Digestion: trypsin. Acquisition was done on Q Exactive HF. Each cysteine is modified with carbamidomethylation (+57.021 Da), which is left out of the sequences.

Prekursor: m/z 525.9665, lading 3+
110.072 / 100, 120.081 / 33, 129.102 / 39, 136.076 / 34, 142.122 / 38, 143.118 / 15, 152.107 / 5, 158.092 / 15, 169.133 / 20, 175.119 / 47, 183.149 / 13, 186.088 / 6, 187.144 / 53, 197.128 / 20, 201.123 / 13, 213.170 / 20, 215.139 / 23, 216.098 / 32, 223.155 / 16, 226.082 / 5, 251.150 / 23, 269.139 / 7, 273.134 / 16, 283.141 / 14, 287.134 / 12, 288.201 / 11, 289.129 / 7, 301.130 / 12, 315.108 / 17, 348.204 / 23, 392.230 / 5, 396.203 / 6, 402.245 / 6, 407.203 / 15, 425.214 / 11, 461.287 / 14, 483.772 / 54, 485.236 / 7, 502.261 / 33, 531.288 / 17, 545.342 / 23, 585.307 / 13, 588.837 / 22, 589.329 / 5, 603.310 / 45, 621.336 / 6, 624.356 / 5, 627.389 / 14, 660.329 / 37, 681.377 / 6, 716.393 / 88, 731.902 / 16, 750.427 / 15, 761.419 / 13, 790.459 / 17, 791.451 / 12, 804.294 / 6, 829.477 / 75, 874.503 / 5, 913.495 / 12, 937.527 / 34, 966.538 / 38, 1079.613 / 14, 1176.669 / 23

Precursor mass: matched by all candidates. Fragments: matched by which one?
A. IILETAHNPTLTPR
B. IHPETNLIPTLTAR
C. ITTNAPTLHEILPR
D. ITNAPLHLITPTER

Answer: D
Matched b and y fragment ions: 2 for A, 4 for B, 5 for C and 14 for D.

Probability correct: 0.99
Fragment assignments: Imm-H (110.072) | y(6) (716.393) | y(7) (829.477) | y(8)++ (483.772) | a(2) (187.144) | y(1) (175.119) | y(5) (603.310) | y(8) (966.538) | y(4) (502.261) | internal TN (216.098) | internal LH (251.150) | b(2) (215.139) | internal PLH (348.204) | y(10) (1176.669) | y(10)++ (588.837) | b(2)-H2O (197.128) | y(13)++ (731.902) | internal LH-CO (223.155) | y(1)-NH3 (158.092) | internal NAP (283.141) | internal PLHL (461.287) | y(9) (1079.613) | y(5)-H2O (585.307) | y(2)-NH3 (287.134) | y(4)-NH3 (485.236) | internal NA (186.088) | y(12)++ (681.377) | y(11)++ (624.356)